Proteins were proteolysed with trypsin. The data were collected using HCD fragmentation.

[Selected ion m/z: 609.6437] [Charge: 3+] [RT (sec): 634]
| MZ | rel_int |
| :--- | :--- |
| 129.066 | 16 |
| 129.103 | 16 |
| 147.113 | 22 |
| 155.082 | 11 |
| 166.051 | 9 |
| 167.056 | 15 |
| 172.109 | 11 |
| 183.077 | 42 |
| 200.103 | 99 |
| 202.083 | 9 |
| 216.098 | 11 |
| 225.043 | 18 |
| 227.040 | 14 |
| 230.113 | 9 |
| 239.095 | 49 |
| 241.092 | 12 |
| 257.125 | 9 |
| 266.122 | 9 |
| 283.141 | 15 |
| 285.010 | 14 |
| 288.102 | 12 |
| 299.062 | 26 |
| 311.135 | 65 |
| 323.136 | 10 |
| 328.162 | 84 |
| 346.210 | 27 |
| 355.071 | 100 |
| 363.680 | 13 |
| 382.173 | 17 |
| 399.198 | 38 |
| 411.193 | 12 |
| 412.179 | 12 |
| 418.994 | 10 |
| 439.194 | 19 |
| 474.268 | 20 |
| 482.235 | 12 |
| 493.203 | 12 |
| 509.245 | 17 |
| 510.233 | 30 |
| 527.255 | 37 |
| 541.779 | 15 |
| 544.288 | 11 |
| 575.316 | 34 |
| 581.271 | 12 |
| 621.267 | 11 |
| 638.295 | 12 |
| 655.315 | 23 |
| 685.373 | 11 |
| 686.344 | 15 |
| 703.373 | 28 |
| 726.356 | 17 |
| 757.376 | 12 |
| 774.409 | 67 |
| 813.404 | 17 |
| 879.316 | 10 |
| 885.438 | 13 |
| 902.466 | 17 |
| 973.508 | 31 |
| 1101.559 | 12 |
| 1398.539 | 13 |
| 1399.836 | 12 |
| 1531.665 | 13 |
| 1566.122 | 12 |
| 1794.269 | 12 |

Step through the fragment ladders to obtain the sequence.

A neutral mass of 1825.909 Da follows from the precursor at m/z 609.6437 with charge 3+.

Starting from water plus a proton (19.018), the y series reads from the C-terminus:
y1 147.113: +128.095 = K
y3 346.210: +199.097 = possibly A + Q (order not shown)
y4 474.268: +128.058 = Q
y5 575.316: +101.048 = T
y6 703.373: +128.057 = Q
y7 774.409: +71.036 = A
y8 902.466: +128.057 = Q
y9 973.508: +71.042 = A
y10 1101.559: +128.051 = Q
Mass difference, last y ion to MH+: 725.36 = a gap of unknown composition

b-ion ladder, read starting at the N-terminus, from a single proton (1.007):
b2 200.103: +199.096 = possibly A + Q (order not shown)
b3 328.162: +128.059 = Q
b4 399.198: +71.036 = A
b5 527.255: +128.057 = Q
b6 655.315: +128.060 = Q
b7 726.356: +71.041 = A

These singly charged ions give only part of the sequence: <gap 199.096>QAQQAQAQAQTQ<gap 199.097>K.

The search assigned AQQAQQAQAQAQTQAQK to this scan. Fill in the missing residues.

- AQ: calculated 199.096, observed 199.096
- AQ: calculated 199.096, observed 199.097
Total: 1825.903 Da calculated, 1825.909 Da from the precursor.

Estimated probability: 99%
Fragment assignments:
- y1-H2O, 129.103
- y1, 147.113
- a2, 172.109
- b2-NH3, 183.077
- b2, 200.103
- internal QT, 230.113
- internal QQ, 257.125
- b3-NH3, 311.135
- b3, 328.162
- y3, 346.210
- b4-NH3, 382.173
- b4, 399.198
- y4, 474.268
- b5-H2O, 509.245
- b5-NH3, 510.233
- b5, 527.255
- y5, 575.316
- b6-NH3, 638.295
- b6, 655.315
- y6-NH3, 686.344
- y6, 703.373
- b7, 726.356
- y7-NH3, 757.376
- y7, 774.409
- y8-NH3, 885.438
- y8, 902.466
- y9, 973.508
- y10, 1101.559